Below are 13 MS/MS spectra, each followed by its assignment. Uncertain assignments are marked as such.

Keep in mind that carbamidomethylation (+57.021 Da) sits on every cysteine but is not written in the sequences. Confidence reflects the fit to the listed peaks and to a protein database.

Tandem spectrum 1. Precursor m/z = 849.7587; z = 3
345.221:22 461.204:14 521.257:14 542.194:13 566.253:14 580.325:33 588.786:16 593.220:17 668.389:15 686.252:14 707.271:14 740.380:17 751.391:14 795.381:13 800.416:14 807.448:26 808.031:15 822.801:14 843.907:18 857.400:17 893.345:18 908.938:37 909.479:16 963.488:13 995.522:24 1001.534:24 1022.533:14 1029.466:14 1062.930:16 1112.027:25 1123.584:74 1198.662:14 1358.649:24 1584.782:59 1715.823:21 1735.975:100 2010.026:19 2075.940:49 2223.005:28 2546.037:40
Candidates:
#1 VIIFEETMSGSMVQSTDIPHLGR, probability 90%
Calculated monoisotopic mass: 2546.2509 Da
Labelled peaks:
345.221 22 y3
461.204 14 ?
521.257 14 ?
542.194 13 ?
566.253 14 ?
580.325 33 ?
588.786 16 ?
593.220 17 ?
668.389 15 ?
686.252 14 ?
707.271 14 ?
740.380 17 ?
751.391 14 ?
795.381 13 ?
800.416 14 ?
807.448 26 y7
808.031 15 ?
822.801 14 ?
843.907 18 ?
857.400 17 ?
893.345 18 ?
908.938 37 y17++
909.479 16 ?
963.488 13 b8
995.522 24 y9
1001.534 24 ?
1022.533 14 ?
1029.466 14 y19-NH3++
1062.930 16 ?
1112.027 25 ?
1123.584 74 y10
1198.662 14 ?
1358.649 24 ?
1584.782 59 y15
1715.823 21 y16
1735.975 100 ?
2010.026 19 ?
2075.940 49 ?
2223.005 28 ?
2546.037 40 ?

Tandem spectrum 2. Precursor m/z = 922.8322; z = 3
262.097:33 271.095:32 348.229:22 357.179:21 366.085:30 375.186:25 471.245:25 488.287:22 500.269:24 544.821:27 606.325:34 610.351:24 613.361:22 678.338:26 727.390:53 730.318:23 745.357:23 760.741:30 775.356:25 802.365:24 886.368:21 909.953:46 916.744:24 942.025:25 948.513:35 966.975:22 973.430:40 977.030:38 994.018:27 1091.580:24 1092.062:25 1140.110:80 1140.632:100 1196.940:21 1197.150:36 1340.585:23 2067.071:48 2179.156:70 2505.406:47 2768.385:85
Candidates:
#1 KIVTYAGELLLQGVHDDVDIVLLQD, probability 90%
Calculated monoisotopic mass: 2765.4851 Da
Labelled peaks:
262.097 33 ?
271.095 32 ?
348.229 22 ?
357.179 21 y3-H2O
366.085 30 ?
375.186 25 y3
471.245 25 y4-NH3
488.287 22 b9++
500.269 24 ?
544.821 27 b10++
606.325 34 ?
610.351 24 ?
613.361 22 ?
678.338 26 ?
727.390 53 ?
730.318 23 ?
745.357 23 ?
760.741 30 ?
775.356 25 ?
802.365 24 ?
886.368 21 ?
909.953 46 ?
916.744 24 ?
942.025 25 ?
948.513 35 ?
966.975 22 ?
973.430 40 ?
977.030 38 ?
994.018 27 ?
1091.580 24 ?
1092.062 25 ?
1140.110 80 b21++
1140.632 100 ?
1196.940 21 ?
1197.150 36 ?
1340.585 23 ?
2067.071 48 b19
2179.156 70 ?
2505.406 47 b23
2768.385 85 ?

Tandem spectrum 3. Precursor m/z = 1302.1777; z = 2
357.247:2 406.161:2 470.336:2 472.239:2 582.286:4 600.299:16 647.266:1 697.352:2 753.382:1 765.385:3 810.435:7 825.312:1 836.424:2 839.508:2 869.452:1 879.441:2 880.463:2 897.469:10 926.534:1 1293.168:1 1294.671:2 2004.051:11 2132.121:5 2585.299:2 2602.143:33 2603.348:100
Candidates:
#1 ASVDVQPLSPETPVEESPGVDLPLK, probability 90%
Calculated monoisotopic mass: 2602.3378 Da
Labelled peaks:
357.247 2 y3
406.161 2 ?
470.336 2 y4
472.239 2 b5
582.286 4 b6-H2O
600.299 16 b6
647.266 1 ?
697.352 2 b7
753.382 1 ?
765.385 3 ?
810.435 7 b8
825.312 1 ?
836.424 2 ?
839.508 2 ?
869.452 1 ?
879.441 2 ?
880.463 2 ?
897.469 10 b9
926.534 1 ?
1293.168 1 prec-H2O++
1294.671 2 ?
2004.051 11 y19
2132.121 5 y20
2585.299 2 ?
2602.143 33 ?
2603.348 100 prec

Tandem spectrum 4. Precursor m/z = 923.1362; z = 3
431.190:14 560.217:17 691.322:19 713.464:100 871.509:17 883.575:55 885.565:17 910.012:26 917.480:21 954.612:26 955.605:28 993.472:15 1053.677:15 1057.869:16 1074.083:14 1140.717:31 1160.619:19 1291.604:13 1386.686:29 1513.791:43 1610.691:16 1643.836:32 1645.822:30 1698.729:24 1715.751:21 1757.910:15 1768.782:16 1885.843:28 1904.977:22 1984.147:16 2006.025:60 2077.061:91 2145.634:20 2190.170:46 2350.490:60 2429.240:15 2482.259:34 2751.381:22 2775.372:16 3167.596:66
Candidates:
#1 EGVYELATFLMKPGGPALWGEAFQR, probability 80%
#2 EGVYELATFQMKPGGPALWGNAFKR, probability 5%
Labelled peaks for the leading candidate:
431.190 14 b4-H2O
560.217 17 ?
691.322 19 b6
713.464 100 ?
871.509 17 ?
883.575 55 ?
885.565 17 ?
910.012 26 ?
917.480 21 ?
954.612 26 ?
955.605 28 ?
993.472 15 ?
1053.677 15 ?
1057.869 16 ?
1074.083 14 ?
1140.717 31 ?
1160.619 19 ?
1291.604 13 ?
1386.686 29 ?
1513.791 43 y14
1610.691 16 ?
1643.836 32 ?
1645.822 30 ?
1698.729 24 ?
1715.751 21 ?
1757.910 15 y16
1768.782 16 ?
1885.843 28 ?
1904.977 22 y17
1984.147 16 ?
2006.025 60 y18
2077.061 91 y19
2145.634 20 ?
2190.170 46 y20
2350.490 60 ?
2429.240 15 ?
2482.259 34 y22
2751.381 22 ?
2775.372 16 ?
3167.596 66 ?

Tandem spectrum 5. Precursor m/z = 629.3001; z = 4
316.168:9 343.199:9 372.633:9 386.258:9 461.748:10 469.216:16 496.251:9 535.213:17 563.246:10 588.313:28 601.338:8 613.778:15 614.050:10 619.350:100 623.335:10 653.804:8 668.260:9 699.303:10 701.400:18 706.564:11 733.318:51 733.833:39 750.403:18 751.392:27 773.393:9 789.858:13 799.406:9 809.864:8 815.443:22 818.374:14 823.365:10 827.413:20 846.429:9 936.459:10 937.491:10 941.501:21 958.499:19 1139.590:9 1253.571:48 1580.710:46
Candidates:
#1 SPFHSMLHMGQPDLWMFSPIR, probability 90%
Calculated monoisotopic mass: 2513.1806 Da
Labelled peaks:
316.168 9 ?
343.199 9 ?
372.633 9 ?
386.258 9 ?
461.748 10 ?
469.216 16 b4
496.251 9 ?
535.213 17 ?
563.246 10 b10++
588.313 28 ?
601.338 8 y5-H2O
613.778 15 ?
614.050 10 ?
619.350 100 y5
623.335 10 ?
653.804 8 ?
668.260 9 ?
699.303 10 ?
701.400 18 ?
706.564 11 ?
733.318 51 b13++
733.833 39 ?
750.403 18 y6
751.392 27 ?
773.393 9 ?
789.858 13 b14++
799.406 9 ?
809.864 8 ?
815.443 22 ?
818.374 14 ?
823.365 10 ?
827.413 20 ?
846.429 9 ?
936.459 10 y7
937.491 10 ?
941.501 21 ?
958.499 19 ?
1139.590 9 ?
1253.571 48 b11
1580.710 46 ?

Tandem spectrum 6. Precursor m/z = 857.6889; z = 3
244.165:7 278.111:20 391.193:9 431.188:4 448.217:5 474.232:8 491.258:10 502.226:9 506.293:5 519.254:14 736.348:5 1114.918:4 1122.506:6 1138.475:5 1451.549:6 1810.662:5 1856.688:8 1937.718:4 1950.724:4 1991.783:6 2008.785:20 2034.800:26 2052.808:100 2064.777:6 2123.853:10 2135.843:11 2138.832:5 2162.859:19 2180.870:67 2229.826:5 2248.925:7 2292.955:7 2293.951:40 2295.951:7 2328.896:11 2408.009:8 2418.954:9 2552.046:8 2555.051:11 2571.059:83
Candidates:
#1 YGGIERENSCM(ox)VYNDTTMVCR, probability 20%
#2 YGGIERENSCMVYNDTTM(ox)VCR, probability 10%
#3 NHCLQLRHGAGDDSGCESEAGGFP, probability 5%
#4 other, probability 65%
Labelled peaks for the leading candidate:
244.165 7 ?
278.111 20 b3
391.193 9 b4
431.188 4 ?
448.217 5 ?
474.232 8 ?
491.258 10 ?
502.226 9 b5-H2O
506.293 5 ?
519.254 14 ?
736.348 5 ?
1114.918 4 ?
1122.506 6 ?
1138.475 5 y18-H2O++
1451.549 6 ?
1810.662 5 ?
1856.688 8 ?
1937.718 4 ?
1950.724 4 ?
1991.783 6 ?
2008.785 20 ?
2034.800 26 y16-NH3
2052.808 100 ?
2064.777 6 ?
2123.853 10 ?
2135.843 11 ?
2138.832 5 ?
2162.859 19 y17-H2O
2180.870 67 y17
2229.826 5 ?
2248.925 7 ?
2292.955 7 ?
2293.951 40 y18
2295.951 7 ?
2328.896 11 ?
2408.009 8 y20
2418.954 9 ?
2552.046 8 ?
2555.051 11 ?
2571.059 83 prec

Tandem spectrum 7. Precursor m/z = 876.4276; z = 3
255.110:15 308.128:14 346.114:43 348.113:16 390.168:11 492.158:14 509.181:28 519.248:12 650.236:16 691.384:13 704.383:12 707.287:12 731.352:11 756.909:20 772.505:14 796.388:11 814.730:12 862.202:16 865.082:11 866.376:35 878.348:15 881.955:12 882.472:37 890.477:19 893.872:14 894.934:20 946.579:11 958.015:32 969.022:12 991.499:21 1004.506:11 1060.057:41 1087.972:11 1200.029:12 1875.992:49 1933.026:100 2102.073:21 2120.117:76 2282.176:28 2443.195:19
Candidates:
#1 GQCYWGLSYMGTNIHSLQLAISK, probability 90%
Calculated monoisotopic mass: 2626.2672 Da
Labelled peaks:
255.110 15 ?
308.128 14 ?
346.114 43 b3
348.113 16 ?
390.168 11 ?
492.158 14 b4-NH3
509.181 28 b4
519.248 12 ?
650.236 16 ?
691.384 13 y13++
704.383 12 ?
707.287 12 ?
731.352 11 ?
756.909 20 y14++
772.505 14 y7
796.388 11 ?
814.730 12 y21+++
862.202 16 ?
865.082 11 ?
866.376 35 ?
878.348 15 ?
881.955 12 y16++
882.472 37 ?
890.477 19 ?
893.872 14 ?
894.934 20 ?
946.579 11 ?
958.015 32 y18-H2O++
969.022 12 ?
991.499 21 ?
1004.506 11 ?
1060.057 41 y19++
1087.972 11 ?
1200.029 12 ?
1875.992 49 y17
1933.026 100 y18
2102.073 21 y19-NH3
2120.117 76 ?
2282.176 28 y20
2443.195 19 ?

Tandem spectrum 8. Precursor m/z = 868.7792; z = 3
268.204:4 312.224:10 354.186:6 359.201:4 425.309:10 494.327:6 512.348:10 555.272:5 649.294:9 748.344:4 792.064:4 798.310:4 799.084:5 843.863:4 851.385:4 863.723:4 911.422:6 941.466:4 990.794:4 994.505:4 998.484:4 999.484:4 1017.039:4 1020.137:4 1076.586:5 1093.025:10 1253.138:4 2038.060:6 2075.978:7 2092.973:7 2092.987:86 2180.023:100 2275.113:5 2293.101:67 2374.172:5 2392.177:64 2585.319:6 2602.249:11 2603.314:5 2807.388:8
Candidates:
#1 VLVLSPDTLQLEHTFYVGQDSSR, probability 90%
Calculated monoisotopic mass: 2603.3231 Da
Labelled peaks:
268.204 4 ?
312.224 10 b3
354.186 6 ?
359.201 4 ?
425.309 10 b4
494.327 6 b5-H2O
512.348 10 b5
555.272 5 ?
649.294 9 y6
748.344 4 y7
792.064 4 ?
798.310 4 ?
799.084 5 ?
843.863 4 ?
851.385 4 ?
863.723 4 ?
911.422 6 y8
941.466 4 ?
990.794 4 ?
994.505 4 ?
998.484 4 y17++
999.484 4 ?
1017.039 4 ?
1020.137 4 ?
1076.586 5 ?
1093.025 10 ?
1253.138 4 y22++
2038.060 6 ?
2075.978 7 y18-NH3
2092.973 7 ?
2092.987 86 y18
2180.023 100 y19
2275.113 5 y20-H2O
2293.101 67 y20
2374.172 5 y21-H2O
2392.177 64 y21
2585.319 6 ?
2602.249 11 ?
2603.314 5 ?
2807.388 8 ?

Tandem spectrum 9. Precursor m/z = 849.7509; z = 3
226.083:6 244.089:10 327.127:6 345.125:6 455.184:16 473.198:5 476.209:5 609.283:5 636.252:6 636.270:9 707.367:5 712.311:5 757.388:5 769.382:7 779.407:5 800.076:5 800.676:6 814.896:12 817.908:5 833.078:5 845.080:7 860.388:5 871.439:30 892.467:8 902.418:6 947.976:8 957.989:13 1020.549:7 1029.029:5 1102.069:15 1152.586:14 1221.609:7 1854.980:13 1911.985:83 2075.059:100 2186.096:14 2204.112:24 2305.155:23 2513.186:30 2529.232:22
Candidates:
#1 DQTQYGLIDEVHQLEATINTMK, probability 90%
Calculated monoisotopic mass: 2546.2323 Da
Labelled peaks:
226.083 6 b2-H2O
244.089 10 b2
327.127 6 b3-H2O
345.125 6 ?
455.184 16 b4-H2O
473.198 5 b4
476.209 5 y4-NH3
609.283 5 ?
636.252 6 ?
636.270 9 b5
707.367 5 y6
712.311 5 ?
757.388 5 y13++
769.382 7 ?
779.407 5 ?
800.076 5 ?
800.676 6 ?
814.896 12 y14++
817.908 5 ?
833.078 5 ?
845.080 7 ?
860.388 5 ?
871.439 30 y15++
892.467 8 ?
902.418 6 b8-NH3
947.976 8 y17-NH3++
957.989 13 ?
1020.549 7 y9
1029.029 5 y18-H2O++
1102.069 15 y19++
1152.586 14 y20++
1221.609 7 ?
1854.980 13 y16
1911.985 83 y17
2075.059 100 y18
2186.096 14 y19-NH3
2204.112 24 ?
2305.155 23 ?
2513.186 30 ?
2529.232 22 ?

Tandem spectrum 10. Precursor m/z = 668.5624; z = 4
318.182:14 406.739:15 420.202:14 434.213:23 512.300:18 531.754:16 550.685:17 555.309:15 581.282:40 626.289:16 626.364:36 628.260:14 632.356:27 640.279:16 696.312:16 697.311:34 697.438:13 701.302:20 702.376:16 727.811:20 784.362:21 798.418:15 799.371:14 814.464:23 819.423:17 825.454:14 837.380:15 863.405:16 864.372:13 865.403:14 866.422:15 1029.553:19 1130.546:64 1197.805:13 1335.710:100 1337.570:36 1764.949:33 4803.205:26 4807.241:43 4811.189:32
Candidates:
#1 KQLAAGGVSDCLAKCEGETDFVCR, probability 60%
#2 other, probability 40%
Labelled peaks:
318.182 14 ?
406.739 15 b9++
420.202 14 ?
434.213 23 y3
512.300 18 ?
531.754 16 ?
550.685 17 ?
555.309 15 ?
581.282 40 y4
626.289 16 ?
626.364 36 b7
628.260 14 ?
632.356 27 ?
640.279 16 ?
696.312 16 y5
697.311 34 ?
697.438 13 ?
701.302 20 ?
702.376 16 ?
727.811 20 y12-NH3++
784.362 21 y13-NH3++
798.418 15 ?
799.371 14 ?
814.464 23 ?
819.423 17 ?
825.454 14 ?
837.380 15 ?
863.405 16 ?
864.372 13 y14-NH3++
865.403 14 ?
866.422 15 ?
1029.553 19 ?
1130.546 64 ?
1197.805 13 ?
1335.710 100 ?
1337.570 36 ?
1764.949 33 ?
4803.205 26 ?
4807.241 43 ?
4811.189 32 ?

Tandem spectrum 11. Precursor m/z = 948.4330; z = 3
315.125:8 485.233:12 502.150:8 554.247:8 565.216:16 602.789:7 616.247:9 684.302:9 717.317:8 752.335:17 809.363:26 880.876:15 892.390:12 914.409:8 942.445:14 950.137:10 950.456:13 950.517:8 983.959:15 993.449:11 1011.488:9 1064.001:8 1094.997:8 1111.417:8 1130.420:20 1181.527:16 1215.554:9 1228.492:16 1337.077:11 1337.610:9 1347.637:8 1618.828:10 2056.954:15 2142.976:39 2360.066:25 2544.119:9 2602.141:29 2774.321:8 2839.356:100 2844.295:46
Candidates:
#1 AVAGDASESALLKCIEVCCGSVMEMR, probability 90%
Calculated monoisotopic mass: 2842.2792 Da
Labelled peaks:
315.125 8 ?
485.233 12 b6
502.150 8 ?
554.247 8 ?
565.216 16 y9++
602.789 7 ?
616.247 9 ?
684.302 9 ?
717.317 8 ?
752.335 17 y6
809.363 26 y7
880.876 15 ?
892.390 12 ?
914.409 8 ?
942.445 14 ?
950.137 10 ?
950.456 13 ?
950.517 8 ?
983.959 15 y16-H2O++
993.449 11 ?
1011.488 9 ?
1064.001 8 ?
1094.997 8 ?
1111.417 8 y9-H2O
1130.420 20 ?
1181.527 16 ?
1215.554 9 y21++
1228.492 16 y10
1337.077 11 y24++
1337.610 9 ?
1347.637 8 ?
1618.828 10 ?
2056.954 15 ?
2142.976 39 y18
2360.066 25 ?
2544.119 9 ?
2602.141 29 y23
2774.321 8 ?
2839.356 100 ?
2844.295 46 ?

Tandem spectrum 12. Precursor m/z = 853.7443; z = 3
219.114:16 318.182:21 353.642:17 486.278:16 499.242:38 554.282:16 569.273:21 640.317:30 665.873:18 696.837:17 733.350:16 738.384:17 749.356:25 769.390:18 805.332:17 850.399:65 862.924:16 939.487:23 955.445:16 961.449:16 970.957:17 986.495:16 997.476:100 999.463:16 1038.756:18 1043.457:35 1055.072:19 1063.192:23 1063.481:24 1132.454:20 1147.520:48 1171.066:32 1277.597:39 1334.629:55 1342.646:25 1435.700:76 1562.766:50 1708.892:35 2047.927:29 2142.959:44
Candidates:
#1 AFVVPHSHMDVGWVFTVQESMR, probability 90%
Calculated monoisotopic mass: 2558.2199 Da
Labelled peaks:
219.114 16 b2
318.182 21 b3
353.642 17 ?
486.278 16 ?
499.242 38 y8++
554.282 16 ?
569.273 21 ?
640.317 30 ?
665.873 18 ?
696.837 17 ?
733.350 16 ?
738.384 17 b7
749.356 25 y6
769.390 18 ?
805.332 17 ?
850.399 65 y7
862.924 16 ?
939.487 23 ?
955.445 16 ?
961.449 16 ?
970.957 17 ?
986.495 16 ?
997.476 100 y8
999.463 16 ?
1038.756 18 ?
1043.457 35 ?
1055.072 19 ?
1063.192 23 ?
1063.481 24 y18-NH3++
1132.454 20 ?
1147.520 48 ?
1171.066 32 y20++
1277.597 39 b12
1334.629 55 ?
1342.646 25 ?
1435.700 76 ?
1562.766 50 b14
1708.892 35 ?
2047.927 29 ?
2142.959 44 y18

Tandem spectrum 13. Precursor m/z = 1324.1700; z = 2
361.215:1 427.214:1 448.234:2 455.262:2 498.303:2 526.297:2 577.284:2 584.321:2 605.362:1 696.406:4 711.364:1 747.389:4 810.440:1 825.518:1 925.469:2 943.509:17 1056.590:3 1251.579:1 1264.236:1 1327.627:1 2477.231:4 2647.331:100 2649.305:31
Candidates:
#1 VAGAGAVGLGGDYDGVTMLPVGLEDVSK, probability 90%
Calculated monoisotopic mass: 2646.3211 Da
Labelled peaks:
361.215 1 ?
427.214 1 ?
448.234 2 y4
455.262 2 ?
498.303 2 a7
526.297 2 b7
577.284 2 y5
584.321 2 ?
605.362 1 ?
696.406 4 b9
711.364 1 ?
747.389 4 y7
810.440 1 b11
825.518 1 ?
925.469 2 b12
943.509 17 y9
1056.590 3 y10
1251.579 1 ?
1264.236 1 ?
1327.627 1 ?
2477.231 4 y26
2647.331 100 prec
2649.305 31 ?

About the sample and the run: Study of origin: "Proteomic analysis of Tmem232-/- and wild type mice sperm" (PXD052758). The sample derives from Mus musculus. Proteolysis was carried out with trypsin. For these measurements the instrument was timsTOF Pro. Fragments with a clear isotope pattern were recalculated as singly charged ions.